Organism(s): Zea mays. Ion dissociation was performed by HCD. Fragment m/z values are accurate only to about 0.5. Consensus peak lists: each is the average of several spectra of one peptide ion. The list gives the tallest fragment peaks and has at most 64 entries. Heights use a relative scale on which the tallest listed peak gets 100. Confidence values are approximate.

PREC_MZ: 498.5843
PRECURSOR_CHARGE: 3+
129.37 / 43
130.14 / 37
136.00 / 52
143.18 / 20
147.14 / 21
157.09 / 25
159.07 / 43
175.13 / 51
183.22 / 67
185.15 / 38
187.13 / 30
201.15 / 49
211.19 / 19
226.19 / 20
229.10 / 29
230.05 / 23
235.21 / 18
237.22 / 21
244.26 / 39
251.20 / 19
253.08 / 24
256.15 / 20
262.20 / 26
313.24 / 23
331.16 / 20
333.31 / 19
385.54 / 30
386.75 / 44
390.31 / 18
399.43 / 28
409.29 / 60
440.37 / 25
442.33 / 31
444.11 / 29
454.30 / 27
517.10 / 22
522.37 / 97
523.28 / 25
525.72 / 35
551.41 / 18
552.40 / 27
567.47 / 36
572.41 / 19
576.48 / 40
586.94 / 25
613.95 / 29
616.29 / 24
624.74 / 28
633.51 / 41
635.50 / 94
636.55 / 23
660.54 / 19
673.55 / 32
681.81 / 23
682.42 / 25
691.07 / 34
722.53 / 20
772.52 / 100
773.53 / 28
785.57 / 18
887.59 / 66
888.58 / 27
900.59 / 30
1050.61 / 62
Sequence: LN(deam)NTYDHLLFSR
Certainty: 0.85
Also possible: LNN(deam)TYDHLLFSR (prob. 0.10)
PTMs: deamidation on N2 | Molecular formula: C67H100N18O21 | Cleavages seen: 11 of 11 | Taxon: Zea mays | Order taken from the database: none
Peak labels (top candidate): 136.00 immonium Y | 175.13 y1 | 201.15 a2 | 211.19 b2-H2O | 229.10 b2 | 262.20 y2 | 386.75 y6++ | 409.29 y3 | 522.37 y4 | 523.28 y4 isotope | 525.72 y8++ | 576.48 y9++ | 633.51 y10++ | 635.50 y5 | 636.55 y5 isotope | 660.54 b11++ | 691.07 y11++ | 772.52 y6 | 773.53 y6 isotope | 887.59 y7 | 888.58 y7 isotope | 1050.61 y8